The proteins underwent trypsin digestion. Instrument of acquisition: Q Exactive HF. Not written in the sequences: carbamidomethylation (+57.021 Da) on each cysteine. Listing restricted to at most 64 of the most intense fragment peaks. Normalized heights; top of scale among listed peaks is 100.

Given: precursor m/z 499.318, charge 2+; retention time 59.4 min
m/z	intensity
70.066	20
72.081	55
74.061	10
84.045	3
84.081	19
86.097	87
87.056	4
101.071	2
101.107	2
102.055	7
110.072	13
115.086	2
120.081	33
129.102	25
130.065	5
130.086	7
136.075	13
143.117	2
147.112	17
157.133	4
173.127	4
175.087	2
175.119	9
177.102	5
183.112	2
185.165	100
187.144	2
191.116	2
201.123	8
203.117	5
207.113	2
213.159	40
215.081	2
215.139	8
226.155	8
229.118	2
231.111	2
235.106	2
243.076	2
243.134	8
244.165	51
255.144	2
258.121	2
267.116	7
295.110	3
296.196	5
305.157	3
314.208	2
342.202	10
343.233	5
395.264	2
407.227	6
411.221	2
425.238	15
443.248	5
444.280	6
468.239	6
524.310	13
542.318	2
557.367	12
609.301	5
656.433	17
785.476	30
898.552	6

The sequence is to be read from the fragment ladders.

With a charge of 2+, the precursor at m/z 499.318 amounts to 996.621 Da as a neutral molecule.

y series, read from the C-terminus, starting from water plus a proton (19.018):
y1 147.112: +128.094 = K
y2 244.165: +97.053 = P
y3 343.233: +99.068 = V
y4 444.280: +101.047 = T
y5 557.367: +113.087 = L/I
y6 656.433: +99.066 = V
y7 785.476: +129.043 = E
y8 898.552: +113.076 = L/I
Between the last y ion and the whole peptide (MH+): 99.08 = V

b ladder from the N-terminus, baseline proton = 1.007:
b2 213.159: +212.152 = possibly L/I + V (order not shown)
b3 342.202: +129.043 = E

The matched peptide reads VLEVLTVPK and has a calculated mass of 996.622 Da. The ladders do not distinguish L from I.

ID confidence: firm, 99%
Ions assigned: Imm-P = 70.066, Imm-V = 72.081, Imm-T = 74.061, Imm-E-H2O = 84.045, Imm-K-NH3 = 84.081, Imm-L/I = 86.097, Imm-K = 101.107, Imm-E = 102.055, y1-H2O = 129.102, y1-NH3 = 130.086, y1 = 147.112, int. TV-CO = 173.127, int. TV-H2O = 183.112, a2 = 185.165, int. LT-CO = 187.144, int. TV = 201.123, b2 = 213.159, int. LT = 215.139, y2-H2O = 226.155, int. EV = 229.118, int. LE = 243.134, y2 = 244.165, a3 = 314.208, b3 = 342.202, y3 = 343.233, int. EVLT = 443.248, y4 = 444.280, y5 = 557.367, y6 = 656.433, y7 = 785.476, y8 = 898.552